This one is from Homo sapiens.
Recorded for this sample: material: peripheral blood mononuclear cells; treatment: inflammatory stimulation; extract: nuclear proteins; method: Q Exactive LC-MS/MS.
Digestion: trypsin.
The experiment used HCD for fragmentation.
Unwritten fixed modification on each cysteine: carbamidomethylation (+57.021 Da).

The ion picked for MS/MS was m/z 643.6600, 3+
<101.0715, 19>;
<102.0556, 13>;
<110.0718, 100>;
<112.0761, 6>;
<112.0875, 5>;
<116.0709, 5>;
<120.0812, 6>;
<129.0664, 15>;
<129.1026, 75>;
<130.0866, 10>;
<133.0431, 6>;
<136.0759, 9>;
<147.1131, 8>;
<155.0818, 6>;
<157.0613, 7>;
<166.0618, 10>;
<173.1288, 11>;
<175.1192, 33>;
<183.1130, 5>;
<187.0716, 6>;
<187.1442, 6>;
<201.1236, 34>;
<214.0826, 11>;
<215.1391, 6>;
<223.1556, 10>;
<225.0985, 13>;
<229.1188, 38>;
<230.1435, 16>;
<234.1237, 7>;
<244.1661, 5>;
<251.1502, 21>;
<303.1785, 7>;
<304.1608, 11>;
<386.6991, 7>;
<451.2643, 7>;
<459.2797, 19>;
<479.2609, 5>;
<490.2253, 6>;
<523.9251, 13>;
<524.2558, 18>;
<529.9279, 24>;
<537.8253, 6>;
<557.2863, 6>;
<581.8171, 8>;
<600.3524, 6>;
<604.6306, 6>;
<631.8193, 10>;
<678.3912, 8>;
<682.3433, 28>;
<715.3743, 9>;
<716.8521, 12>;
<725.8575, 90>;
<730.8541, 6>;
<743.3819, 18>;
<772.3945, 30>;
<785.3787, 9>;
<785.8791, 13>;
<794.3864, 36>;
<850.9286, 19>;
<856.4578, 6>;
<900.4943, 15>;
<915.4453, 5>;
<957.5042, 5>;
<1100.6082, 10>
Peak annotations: 175.1192 -> y1 +R, 303.1785 -> y2 +Q, 459.2797 -> y3 +R, 230.1435 -> y3^2, 631.8193 -> y10^2, 682.3433 -> y11^2 +T, 725.8575 -> y12^2 +S, 794.3864 -> y13^2 +H, 529.9279 -> y13^3, 850.9286 -> y14^2 +L, 915.4453 -> y15^2 +E, 229.1188 -> b2 +VE, 479.2609 -> b4 +LH, 557.2863 -> y4-17, 743.3819 -> y6-17, 856.4578 -> y7-17, 957.5042 -> y8-17, 716.8521 -> y12-18^2, 785.3787 -> y13-18^2, 785.8791 -> y13-17^2, 201.1236 -> a2, 451.2643 -> a4, 187.1442 -> int TI-28, 215.1391 -> int TI, 223.1556 -> int LH-28, 225.0985 -> int HS, 251.1502 -> int LH, 101.0715 -> Q immonium, 102.0556 -> E immonium, 110.0718 -> H immonium, 112.0875 -> R-17 immonium, 133.0431 -> C(cam) immonium
First choice: VELHSTCQTISVDRQR [99%]
Precursor mass error: +2.5 ppm; Share of listed intensity explained: 64%; Backbone bonds with an ion: 9 of 15; From protein: Transcription elongation factor SPT5 (SUPT5H, O00267); Organism: Homo sapiens; Stretches of unproven order: C7-D13